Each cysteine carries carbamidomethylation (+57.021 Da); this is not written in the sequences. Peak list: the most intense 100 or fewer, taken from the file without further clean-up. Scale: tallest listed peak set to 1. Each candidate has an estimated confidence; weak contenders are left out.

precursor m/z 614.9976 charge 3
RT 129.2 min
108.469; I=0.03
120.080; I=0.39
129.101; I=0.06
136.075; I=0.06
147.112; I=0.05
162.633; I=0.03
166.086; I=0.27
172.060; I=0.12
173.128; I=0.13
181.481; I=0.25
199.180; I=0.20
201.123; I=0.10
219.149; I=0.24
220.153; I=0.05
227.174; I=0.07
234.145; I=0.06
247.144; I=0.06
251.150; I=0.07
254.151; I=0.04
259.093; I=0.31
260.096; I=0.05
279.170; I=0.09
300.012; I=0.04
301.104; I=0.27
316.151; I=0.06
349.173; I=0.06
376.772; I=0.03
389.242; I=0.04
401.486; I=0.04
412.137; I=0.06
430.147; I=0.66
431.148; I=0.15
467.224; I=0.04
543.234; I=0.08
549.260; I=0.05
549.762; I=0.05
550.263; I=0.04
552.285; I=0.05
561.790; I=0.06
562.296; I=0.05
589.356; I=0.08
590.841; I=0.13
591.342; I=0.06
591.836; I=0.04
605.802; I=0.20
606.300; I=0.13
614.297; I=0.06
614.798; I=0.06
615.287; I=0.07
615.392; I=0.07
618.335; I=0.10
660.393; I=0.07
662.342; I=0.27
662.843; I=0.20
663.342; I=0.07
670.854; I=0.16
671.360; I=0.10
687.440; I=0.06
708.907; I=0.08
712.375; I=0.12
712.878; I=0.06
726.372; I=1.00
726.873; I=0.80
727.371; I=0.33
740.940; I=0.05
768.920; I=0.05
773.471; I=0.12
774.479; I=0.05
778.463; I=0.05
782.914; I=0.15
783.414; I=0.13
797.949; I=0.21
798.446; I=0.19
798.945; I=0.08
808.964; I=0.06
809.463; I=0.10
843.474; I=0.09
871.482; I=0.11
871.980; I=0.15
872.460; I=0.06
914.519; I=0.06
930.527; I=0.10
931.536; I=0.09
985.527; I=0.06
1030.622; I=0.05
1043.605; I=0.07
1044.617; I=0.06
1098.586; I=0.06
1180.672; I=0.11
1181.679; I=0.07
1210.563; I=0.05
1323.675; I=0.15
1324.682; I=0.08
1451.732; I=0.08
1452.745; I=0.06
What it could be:
1. SELHLMDRDLLQIIF	99%
Elemental formula: C83H135N21O24S
Intensity explained: 39%
Bonds covered: 7 of 14
Peptide ends: one end was not made by the enzyme
Order taken from the database: S1-H4, L5-D9
Peak identities: 120.080 immonium F, 166.086 y1, 279.170 y2, 467.224 b4, 549.260 b9²⁺, 549.762 b9²⁺+i, 550.263 b9²⁺+2i, 605.802 b10²⁺, 606.300 b10²⁺+i, 662.342 b11²⁺, 662.843 b11²⁺+i, 663.342 b11²⁺+2i, 726.372 b12²⁺, 726.873 b12²⁺+i, 727.371 b12²⁺+2i, 782.914 b13²⁺, 783.414 b13²⁺+i, 1323.675 b11, 1324.682 b11+i, 1451.732 b12, 1452.745 b12+i

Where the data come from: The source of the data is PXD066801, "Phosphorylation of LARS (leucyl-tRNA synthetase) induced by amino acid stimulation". Organism: Homo sapiens. Sample conditions: strain: HEK293T; material: cells; genotype: overexpression of FLAG-tagged LARS; extract: anti-FLAG affinity purification, in-gel digest of LARS band. Protein cleavage by trypsin. Tandem mass spectra were obtained on Orbitrap Eclipse.